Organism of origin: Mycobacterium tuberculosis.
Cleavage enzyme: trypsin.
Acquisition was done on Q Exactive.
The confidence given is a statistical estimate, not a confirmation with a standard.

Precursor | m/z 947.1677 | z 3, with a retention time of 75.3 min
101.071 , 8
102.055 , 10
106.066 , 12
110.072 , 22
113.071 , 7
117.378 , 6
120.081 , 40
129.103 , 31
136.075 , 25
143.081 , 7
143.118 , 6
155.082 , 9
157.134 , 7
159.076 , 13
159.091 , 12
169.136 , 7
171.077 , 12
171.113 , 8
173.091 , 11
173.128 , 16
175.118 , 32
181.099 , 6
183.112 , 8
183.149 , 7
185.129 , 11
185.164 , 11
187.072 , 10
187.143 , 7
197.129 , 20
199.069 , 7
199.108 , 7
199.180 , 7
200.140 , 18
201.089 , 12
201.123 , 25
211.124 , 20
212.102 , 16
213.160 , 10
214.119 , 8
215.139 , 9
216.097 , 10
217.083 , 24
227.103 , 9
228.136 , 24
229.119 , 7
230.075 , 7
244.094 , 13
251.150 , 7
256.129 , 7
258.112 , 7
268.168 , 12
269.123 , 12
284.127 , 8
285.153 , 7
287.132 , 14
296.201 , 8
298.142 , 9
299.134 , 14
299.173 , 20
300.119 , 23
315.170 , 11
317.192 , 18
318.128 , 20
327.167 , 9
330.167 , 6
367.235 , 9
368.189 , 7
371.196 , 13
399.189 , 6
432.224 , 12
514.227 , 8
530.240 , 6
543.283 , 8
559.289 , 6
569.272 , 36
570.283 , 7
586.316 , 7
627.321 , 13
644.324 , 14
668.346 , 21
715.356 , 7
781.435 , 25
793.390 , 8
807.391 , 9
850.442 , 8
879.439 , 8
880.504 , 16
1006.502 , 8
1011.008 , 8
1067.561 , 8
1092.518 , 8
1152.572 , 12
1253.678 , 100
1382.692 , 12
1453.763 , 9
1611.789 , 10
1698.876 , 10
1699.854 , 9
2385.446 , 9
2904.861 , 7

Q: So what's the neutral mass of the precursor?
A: Mass (neutral) 2838.481 Da, computed as (m/z − 1.00728) × 3.

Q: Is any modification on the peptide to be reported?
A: Nope.

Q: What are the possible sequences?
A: TDTVNLALTVLSGTAEPEFVLVHDAAR (99%)

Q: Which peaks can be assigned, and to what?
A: imm. E 102.055; imm. H 110.072; imm. F 120.081; y1 175.118; b2-H2O 199.069; b2 217.083; int. AEP 298.142; int. NLA 299.173; b3-H2O 300.119; y3 317.192; b3 318.128; b4-H2O 399.189; y4 432.224; y5 569.272; b6 644.324; y6 668.346; b7 715.356; y7 781.435; y8 880.504; y11 1253.678; y12 1382.692; y13 1453.763; y15 1611.789; y16 1698.876

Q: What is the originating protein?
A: 2-C-methyl-D-erythritol 4-phosphate cytidylyltransferase (ispD, P9WKG9), residues 84 to 110.

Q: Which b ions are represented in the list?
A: b2, b3, b6 and b7.

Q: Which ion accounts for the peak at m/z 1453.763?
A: What appears at m/z 1453.763 is y13, namely the last 13 residues (AEPEFVLVHDAAR), charge 1+.

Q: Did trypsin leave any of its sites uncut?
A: No missed sites.